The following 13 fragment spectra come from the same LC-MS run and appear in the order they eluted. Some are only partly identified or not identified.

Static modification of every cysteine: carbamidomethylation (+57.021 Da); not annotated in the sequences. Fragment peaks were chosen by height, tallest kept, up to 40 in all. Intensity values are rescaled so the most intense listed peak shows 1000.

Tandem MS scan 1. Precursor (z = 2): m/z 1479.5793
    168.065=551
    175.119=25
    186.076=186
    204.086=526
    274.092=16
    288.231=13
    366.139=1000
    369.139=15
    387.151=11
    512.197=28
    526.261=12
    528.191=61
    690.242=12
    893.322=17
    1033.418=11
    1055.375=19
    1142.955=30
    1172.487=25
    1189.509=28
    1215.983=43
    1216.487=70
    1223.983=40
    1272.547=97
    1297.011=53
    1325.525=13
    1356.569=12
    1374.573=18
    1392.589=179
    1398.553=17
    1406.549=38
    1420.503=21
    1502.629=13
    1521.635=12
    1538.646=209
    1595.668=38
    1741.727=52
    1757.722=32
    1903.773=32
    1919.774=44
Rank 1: EEQYN[Glycan:HexNAc4Hex5Fuc1]STYR
How sure: 90%
Explained peaks: ox HexNAc-2H2O = 168.065; y1 = 175.119; ox HexNAc-H2O = 186.076; ox HexNAc = 204.086; ox HexHexNAc = 366.139; b3-H2O = 369.139; b3 = 387.151; ox HexHexNAcFuc = 512.197; y4 = 526.261; ox Hex2HexNAc = 528.191; Y0 = 1189.509; Y1 = 1392.589; Y1+Fuc = 1538.646; Y2 = 1595.668; Y2+Fuc = 1741.727; Y3 = 1757.722; Y4 = 1919.774

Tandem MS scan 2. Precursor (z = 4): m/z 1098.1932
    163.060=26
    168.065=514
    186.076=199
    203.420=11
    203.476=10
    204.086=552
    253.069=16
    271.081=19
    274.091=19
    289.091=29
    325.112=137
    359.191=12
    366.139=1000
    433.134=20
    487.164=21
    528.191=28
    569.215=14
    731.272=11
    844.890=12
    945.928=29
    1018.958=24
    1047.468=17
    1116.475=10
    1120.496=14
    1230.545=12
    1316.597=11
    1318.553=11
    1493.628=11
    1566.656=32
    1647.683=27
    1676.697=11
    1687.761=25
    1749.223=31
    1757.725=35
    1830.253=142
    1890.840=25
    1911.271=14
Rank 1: NASVSISHNSCTAPDK plus an N-glycan of composition HexNAc7Hex7Fuc1 (+2701.983 Da), site not determined
How sure: 90%
Explained peaks: ox HexNAc-2H2O = 168.065; ox HexNAc-H2O = 186.076; ox HexNAc = 204.086; y3 = 359.191; ox HexHexNAc = 366.139; ox Hex2HexNAc = 528.191; Y1²⁺ = 945.928; Y1+Fuc²⁺ = 1018.958; Y2²⁺ = 1047.468; y10 = 1116.475; Y2+Fuc²⁺ = 1120.496; y12 = 1316.597; Y0 = 1687.761; Y1 = 1890.840

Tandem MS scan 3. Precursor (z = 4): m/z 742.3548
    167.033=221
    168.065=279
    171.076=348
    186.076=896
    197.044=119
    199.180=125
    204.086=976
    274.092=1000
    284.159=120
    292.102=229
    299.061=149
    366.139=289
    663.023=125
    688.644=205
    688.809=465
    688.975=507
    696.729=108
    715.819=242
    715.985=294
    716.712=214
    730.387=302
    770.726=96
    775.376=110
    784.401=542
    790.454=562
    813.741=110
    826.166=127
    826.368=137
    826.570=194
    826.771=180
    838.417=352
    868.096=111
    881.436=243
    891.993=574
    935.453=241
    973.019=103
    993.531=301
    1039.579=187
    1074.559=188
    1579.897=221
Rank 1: not identified

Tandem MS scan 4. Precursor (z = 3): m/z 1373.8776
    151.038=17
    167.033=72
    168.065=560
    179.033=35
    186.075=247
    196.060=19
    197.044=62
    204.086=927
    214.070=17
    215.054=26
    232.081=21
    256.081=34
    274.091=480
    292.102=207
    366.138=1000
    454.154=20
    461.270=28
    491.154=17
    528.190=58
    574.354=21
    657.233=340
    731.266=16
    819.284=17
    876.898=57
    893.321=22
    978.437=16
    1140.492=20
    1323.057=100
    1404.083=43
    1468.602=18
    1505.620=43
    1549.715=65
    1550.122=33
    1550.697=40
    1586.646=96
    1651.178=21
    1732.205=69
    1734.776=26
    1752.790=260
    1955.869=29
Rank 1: none found

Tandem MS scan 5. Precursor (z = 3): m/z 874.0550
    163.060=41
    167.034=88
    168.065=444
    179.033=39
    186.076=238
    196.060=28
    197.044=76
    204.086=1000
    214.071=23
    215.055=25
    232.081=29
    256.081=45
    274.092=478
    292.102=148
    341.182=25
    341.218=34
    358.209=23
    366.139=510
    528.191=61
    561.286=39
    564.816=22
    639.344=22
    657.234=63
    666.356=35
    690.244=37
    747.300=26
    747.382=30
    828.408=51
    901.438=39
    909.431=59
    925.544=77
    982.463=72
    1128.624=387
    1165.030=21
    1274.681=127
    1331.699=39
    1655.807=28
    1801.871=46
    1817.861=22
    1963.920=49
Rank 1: LLNINPN[Glycan:HexNAc3Hex4Fuc1NeuAc1]K
How sure: 90%
Explained peaks: ox HexNAc-2H2O = 168.065; ox HexNAc-H2O = 186.076; ox HexNAc = 204.086; ox NeuAc-H2O = 274.092; ox NeuAc = 292.102; y3-NH3 = 341.182; b3 = 341.218; y3 = 358.209; ox HexHexNAc = 366.139; ox Hex2HexNAc = 528.191; Y1²⁺ = 564.816; ox HexHexNAcNeuAc = 657.234; Y2²⁺ = 666.356; Y3²⁺ = 747.382; Y4²⁺ = 828.408; Y5²⁺ = 909.431; Y0 = 925.544; Y1 = 1128.624; Y1+Fuc = 1274.681; Y2 = 1331.699; Y4 = 1655.807; Y5 = 1817.861

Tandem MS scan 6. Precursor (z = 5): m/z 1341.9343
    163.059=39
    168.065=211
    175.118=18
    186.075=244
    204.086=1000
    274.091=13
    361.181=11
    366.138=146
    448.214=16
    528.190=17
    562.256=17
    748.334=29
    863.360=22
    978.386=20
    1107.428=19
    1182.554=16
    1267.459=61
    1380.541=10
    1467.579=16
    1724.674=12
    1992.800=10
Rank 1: none found

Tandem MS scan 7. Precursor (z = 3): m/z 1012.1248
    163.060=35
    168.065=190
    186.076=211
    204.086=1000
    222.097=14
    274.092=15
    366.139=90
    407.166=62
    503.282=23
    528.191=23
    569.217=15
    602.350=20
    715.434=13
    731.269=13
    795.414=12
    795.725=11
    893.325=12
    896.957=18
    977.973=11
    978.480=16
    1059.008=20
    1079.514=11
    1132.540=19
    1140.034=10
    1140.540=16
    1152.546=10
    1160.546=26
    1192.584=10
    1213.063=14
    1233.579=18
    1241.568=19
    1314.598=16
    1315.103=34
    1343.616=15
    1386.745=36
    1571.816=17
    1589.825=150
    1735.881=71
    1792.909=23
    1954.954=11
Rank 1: EVN[Glycan:HexNAc5Hex3Fuc1]DTLLVNELK
How sure: 90%
Explained peaks: ox HexNAc-2H2O = 168.065; ox HexNAc-H2O = 186.076; ox HexNAc = 204.086; ox HexHexNAc = 366.139; y4 = 503.282; ox Hex2HexNAc = 528.191; y5 = 602.350; y6 = 715.434; Y1²⁺ = 795.414; Y2²⁺ = 896.957; Y3²⁺ = 977.973; Y3²⁺ 13C = 978.480; Y4²⁺ = 1059.008; Y5²⁺ = 1140.034; Y5²⁺ 13C = 1140.540; Y0 = 1386.745; Y1 = 1589.825; Y1+Fuc = 1735.881; Y2 = 1792.909; Y3 = 1954.954

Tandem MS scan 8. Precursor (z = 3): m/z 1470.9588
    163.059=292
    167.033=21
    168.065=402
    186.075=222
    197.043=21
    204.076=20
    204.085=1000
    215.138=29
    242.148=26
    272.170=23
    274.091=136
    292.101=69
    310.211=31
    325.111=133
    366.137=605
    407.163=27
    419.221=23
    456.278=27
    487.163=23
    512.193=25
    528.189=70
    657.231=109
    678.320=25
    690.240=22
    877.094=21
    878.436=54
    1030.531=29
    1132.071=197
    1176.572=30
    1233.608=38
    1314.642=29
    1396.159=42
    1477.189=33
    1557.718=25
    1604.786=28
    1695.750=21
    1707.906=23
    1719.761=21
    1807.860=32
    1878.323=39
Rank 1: LTLQPVDNSTISLQMGTNK, glycosylated (about 2351 Da of glycan, composition uncertain)
How sure: 90%
Explained peaks: ox HexNAc-2H2O = 168.065; ox HexNAc-H2O = 186.075; ox HexNAc = 204.085; b2 = 215.138; LQ internal = 242.148; b3-H2O = 310.211; ox HexHexNAc = 366.137; y4 = 419.221; b4 = 456.278; ox Hex2HexNAc = 528.189; y6 = 678.320; y8 = 878.436; Y0²⁺ = 1030.531; Y1²⁺ = 1132.071; Y2²⁺ = 1233.608; Y3²⁺ = 1314.642; y15 = 1604.786

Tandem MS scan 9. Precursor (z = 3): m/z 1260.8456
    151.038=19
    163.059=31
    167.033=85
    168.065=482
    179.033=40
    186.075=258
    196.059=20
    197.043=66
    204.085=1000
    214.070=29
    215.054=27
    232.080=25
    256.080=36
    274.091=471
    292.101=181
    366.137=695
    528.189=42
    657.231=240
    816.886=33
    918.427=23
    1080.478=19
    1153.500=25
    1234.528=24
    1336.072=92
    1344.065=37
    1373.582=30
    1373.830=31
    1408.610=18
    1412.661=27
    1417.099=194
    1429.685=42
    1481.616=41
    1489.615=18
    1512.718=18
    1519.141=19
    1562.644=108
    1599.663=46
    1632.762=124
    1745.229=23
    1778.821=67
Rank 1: unidentified

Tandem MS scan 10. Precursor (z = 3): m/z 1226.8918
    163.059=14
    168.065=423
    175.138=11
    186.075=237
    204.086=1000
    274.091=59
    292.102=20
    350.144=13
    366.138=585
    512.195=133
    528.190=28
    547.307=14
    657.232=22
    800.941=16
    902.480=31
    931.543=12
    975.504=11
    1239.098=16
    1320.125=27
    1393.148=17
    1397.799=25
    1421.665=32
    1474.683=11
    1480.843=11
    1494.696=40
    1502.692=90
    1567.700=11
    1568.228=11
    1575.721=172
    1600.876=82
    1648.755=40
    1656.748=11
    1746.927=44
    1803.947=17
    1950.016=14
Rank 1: none found

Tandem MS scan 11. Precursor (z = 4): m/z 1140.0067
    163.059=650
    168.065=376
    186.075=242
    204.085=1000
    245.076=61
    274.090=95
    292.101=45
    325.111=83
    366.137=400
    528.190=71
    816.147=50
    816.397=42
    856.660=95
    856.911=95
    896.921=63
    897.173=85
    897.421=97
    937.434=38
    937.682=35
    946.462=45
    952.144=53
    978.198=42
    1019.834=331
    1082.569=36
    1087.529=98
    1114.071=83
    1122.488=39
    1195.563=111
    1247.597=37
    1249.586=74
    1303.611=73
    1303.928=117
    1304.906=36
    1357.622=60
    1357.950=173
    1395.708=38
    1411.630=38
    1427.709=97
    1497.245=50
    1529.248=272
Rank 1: no reliable match

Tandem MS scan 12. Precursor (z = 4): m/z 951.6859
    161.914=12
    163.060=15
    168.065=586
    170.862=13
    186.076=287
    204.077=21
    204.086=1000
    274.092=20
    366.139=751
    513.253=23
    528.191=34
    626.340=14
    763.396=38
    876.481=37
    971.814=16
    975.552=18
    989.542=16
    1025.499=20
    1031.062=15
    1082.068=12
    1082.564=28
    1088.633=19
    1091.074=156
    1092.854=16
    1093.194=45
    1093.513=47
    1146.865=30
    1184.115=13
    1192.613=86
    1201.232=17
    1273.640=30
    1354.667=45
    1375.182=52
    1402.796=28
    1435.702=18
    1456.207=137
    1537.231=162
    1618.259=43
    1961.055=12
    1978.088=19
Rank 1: NSFN[Glycan:HexNAc5Hex5]ISNLLVLHLSHNR
How sure: 90%
Explained peaks: ox HexNAc-2H2O = 168.065; ox HexNAc-H2O = 186.076; ox HexNAc = 204.086; ox HexHexNAc = 366.139; y4 = 513.253; ox Hex2HexNAc = 528.191; y5 = 626.340; y6 = 763.396; y7 = 876.481; y8 = 975.552; Y0²⁺ = 989.542; y9 = 1088.633; Y1²⁺ = 1091.074; Y2²⁺ = 1192.613; Y3²⁺ = 1273.640; Y4²⁺ = 1354.667; y12 = 1402.796; Y5²⁺ = 1435.702

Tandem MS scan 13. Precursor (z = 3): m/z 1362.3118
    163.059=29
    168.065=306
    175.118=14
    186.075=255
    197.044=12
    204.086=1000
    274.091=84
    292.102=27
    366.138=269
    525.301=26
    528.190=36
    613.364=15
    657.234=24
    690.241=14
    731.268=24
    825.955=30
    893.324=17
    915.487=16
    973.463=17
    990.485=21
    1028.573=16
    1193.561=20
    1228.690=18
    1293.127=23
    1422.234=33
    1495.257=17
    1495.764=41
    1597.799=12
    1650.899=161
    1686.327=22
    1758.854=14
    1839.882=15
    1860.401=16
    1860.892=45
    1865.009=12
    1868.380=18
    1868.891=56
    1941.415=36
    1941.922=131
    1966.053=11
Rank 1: SNYTPITNVPPEVTVLTNSPVELR with an N-glycan of about 1445 Da, composition not settled
How sure: 90%
Explained peaks: ox HexNAc-2H2O = 168.065; y1 = 175.118; ox HexNAc-H2O = 186.075; ox HexNAc = 204.086; ox HexHexNAc = 366.138; PITNV internal = 525.301; ox Hex2HexNAc = 528.190; y5 = 613.364; y15²⁺ = 825.955; y8 = 915.487; b9-NH3 = 973.463; b9 = 990.485; y9 = 1028.573; y11 = 1228.690; Y1²⁺ = 1422.234; Y1+Fuc²⁺ = 1495.257; Y1+Fuc²⁺ 13C = 1495.764; y15 = 1650.899

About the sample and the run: Protease: trypsin. Tandem mass spectra were obtained by HCD.